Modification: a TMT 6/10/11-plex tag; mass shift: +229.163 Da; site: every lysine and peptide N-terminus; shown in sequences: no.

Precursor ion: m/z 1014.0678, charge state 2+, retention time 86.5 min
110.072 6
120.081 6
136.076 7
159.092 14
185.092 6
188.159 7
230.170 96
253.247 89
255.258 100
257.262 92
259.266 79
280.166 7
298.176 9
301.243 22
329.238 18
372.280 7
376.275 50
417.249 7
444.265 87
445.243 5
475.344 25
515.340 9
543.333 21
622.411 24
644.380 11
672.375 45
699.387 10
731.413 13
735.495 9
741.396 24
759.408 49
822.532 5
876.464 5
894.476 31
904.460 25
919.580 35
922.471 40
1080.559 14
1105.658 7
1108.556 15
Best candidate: VDVESYWPSLFVK
Certainty: 99%
PTMs: only the fixed ones
Formula: C92[13C]8H149N17[15N]2O25
Mass error: +1.4 ppm
Backbone bonds with an ion: 12 of 12
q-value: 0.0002
Measured neutral mass: 2026.121 Da
Order not fixed by the main ion series: none
Assigned peaks: y1 376.275, y2 475.344, y3 622.411, y4 735.495, y5 822.532, y6 919.580, y7 1105.658, b1 329.238, b2 444.265, b3 543.333, b4 672.375, b5 759.408, b6 922.471, b7 1108.556, b5-H2O 741.396, b6-H2O 904.460, a1 301.243, a3 515.340, a4 644.380, a5 731.413, a6 894.476, a7 1080.559, internal PS 185.092, internal PSL-H2O 280.166, internal PSL 298.176, internal PSLF 445.243, Imm-F 120.081, Imm-Y 136.076, Imm-W 159.092, whole tag 230.170

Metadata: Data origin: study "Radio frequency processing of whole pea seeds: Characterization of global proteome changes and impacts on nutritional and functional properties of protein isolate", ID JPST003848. Species of origin: Lathyrus oleraceus subsp. oleraceus. Sample conditions: material: seed protein isolate. Enzyme: trypsin. The experiment used Q Exactive as its mass spectrometer.